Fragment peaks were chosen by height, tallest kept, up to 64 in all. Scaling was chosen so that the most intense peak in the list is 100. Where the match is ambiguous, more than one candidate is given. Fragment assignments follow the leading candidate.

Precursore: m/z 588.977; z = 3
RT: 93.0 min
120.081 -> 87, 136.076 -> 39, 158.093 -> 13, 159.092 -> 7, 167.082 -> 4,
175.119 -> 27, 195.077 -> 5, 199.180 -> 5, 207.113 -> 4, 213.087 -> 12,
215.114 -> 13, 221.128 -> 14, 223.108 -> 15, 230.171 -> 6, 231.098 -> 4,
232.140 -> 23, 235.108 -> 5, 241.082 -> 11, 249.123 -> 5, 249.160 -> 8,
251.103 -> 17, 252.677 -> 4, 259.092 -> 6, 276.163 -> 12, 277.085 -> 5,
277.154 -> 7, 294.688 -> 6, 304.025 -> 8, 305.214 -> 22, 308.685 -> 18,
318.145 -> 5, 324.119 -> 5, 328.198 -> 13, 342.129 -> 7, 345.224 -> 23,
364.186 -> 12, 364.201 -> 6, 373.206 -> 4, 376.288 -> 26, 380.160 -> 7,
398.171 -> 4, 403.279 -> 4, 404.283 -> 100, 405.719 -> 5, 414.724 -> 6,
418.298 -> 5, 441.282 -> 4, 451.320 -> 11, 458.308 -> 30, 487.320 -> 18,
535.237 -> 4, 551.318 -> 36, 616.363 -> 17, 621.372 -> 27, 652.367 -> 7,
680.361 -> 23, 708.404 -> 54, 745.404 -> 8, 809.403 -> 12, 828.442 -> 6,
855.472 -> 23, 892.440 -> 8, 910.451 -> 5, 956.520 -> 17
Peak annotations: 404.283 -> b1+; 120.081 -> Imm-F; 708.404 -> y6+; 136.076 -> Imm-Y; 551.318 -> b2+; 458.308 -> y4+; 175.119 -> y1+; 621.372 -> y5+; 376.288 -> a1+; 345.224 -> y3+; 855.472 -> y7+; 232.140 -> y2+; 680.361 -> b3+; 305.214 -> tag ion; 487.320 -> b2-CH4SO+; 616.363 -> b3-CH4SO+; 251.103 -> SY internal; 956.520 -> y8+; 223.108 -> SY-CO internal; 221.128 -> TF-CO internal; 215.114 -> y2-NH3+; 328.198 -> y3-NH3+; 158.093 -> y1-NH3+; 364.186 -> SYL internal; 213.087 -> ET-H2O internal; 809.403 -> b4+; 241.082 -> EE-H2O internal; 249.160 -> YL-CO internal; 745.404 -> b4-CH4SO+; 892.440 -> b5-H2O+; 380.160 -> FSY-H2O internal; 277.154 -> YL internal; 652.367 -> a3+; 259.092 -> EE internal; 277.085 -> M[Oxidation]E internal; 249.123 -> TF internal; 235.108 -> FS internal; 910.451 -> b5+; 207.113 -> FS-CO internal; 441.282 -> y4-NH3+; 398.171 -> FSY internal; 231.098 -> ET internal
Best match: [TMTpro]-VM[Oxidation]EETFSYLLGR (0.99)
Mods: a TMTpro tag on the N-terminus and oxidation on M2 | Explained intensity: 85% | Backbone bonds with an ion: 11 of 11 | Source protein: Arginase-1 (Arg1, P07824) | Location: 211-222 | Organism: Rattus norvegicus | Precursor neutral mass: 1763.909 Da

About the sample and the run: organism=Rattus norvegicus. Sample conditions: strain: Wistar (RjHan:WI), male; material: liver; fraction: 2. Digest: trypsin. Acquisition details: instrument Q Exactive HF, fragmentation HCD.